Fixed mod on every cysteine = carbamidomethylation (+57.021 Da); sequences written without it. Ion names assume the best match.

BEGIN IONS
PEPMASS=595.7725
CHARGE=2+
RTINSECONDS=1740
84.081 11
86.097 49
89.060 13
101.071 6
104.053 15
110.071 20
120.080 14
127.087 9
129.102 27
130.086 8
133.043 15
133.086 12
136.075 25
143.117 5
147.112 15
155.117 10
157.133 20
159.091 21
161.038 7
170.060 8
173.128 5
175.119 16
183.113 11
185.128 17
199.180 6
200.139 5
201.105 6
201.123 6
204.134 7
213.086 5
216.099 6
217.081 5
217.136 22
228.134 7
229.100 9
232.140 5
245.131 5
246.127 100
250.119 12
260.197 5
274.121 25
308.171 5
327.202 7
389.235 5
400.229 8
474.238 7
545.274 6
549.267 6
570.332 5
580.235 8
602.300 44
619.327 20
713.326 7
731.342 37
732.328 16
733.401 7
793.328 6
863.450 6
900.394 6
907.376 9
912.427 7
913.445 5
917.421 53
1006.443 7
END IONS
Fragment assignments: y1+ 175.119 | y2+ 232.140 | y4+ 474.238 | y5+ 545.274 | y6+ 602.300 | y7+ 731.342 | y8+ 917.421 | b2+ 274.121 | y7-H2O+ 713.326 | y8-NH3+ 900.394 | a1+ 133.043 | a2+ 246.127 | imm L/I 86.097 | imm Q 101.071 | imm W 159.091
Suggested sequence: CLWEGAQNGR, probability 99%
Molecular formula: C49H75N17O16S
Calculated mass: 1189.5298 Da
Error: +0.5 ppm
Source protein: Polymeric immunoglobulin receptor (PIGR, P01833)
Protein positions: 385-394
Observed mass: 1189.530 Da
Cleavage: one end was not made by the enzyme

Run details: The sample is from Homo sapiens. Protease: trypsin. Instrument: Q Exactive (fragmentation by HCD).